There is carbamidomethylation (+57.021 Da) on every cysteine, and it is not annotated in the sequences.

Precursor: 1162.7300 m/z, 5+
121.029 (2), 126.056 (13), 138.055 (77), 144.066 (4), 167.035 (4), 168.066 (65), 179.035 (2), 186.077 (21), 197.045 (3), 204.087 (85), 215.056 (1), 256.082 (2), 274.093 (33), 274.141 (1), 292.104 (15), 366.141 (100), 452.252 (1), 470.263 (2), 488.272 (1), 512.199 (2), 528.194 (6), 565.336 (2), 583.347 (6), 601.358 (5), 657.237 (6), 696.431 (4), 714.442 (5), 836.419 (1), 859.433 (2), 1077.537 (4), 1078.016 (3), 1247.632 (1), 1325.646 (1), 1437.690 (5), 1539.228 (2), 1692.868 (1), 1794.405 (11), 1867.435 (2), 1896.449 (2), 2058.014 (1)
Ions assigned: none
Putative peptide: unknown

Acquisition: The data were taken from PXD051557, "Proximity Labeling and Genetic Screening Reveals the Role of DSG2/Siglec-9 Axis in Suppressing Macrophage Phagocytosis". The sample was prepared from Homo sapiens. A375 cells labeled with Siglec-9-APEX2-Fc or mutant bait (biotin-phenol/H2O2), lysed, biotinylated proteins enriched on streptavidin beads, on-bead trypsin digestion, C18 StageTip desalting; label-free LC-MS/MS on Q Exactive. For digestion, trypsin was used. Fragment spectra were generated by HCD and measured on Q Exactive.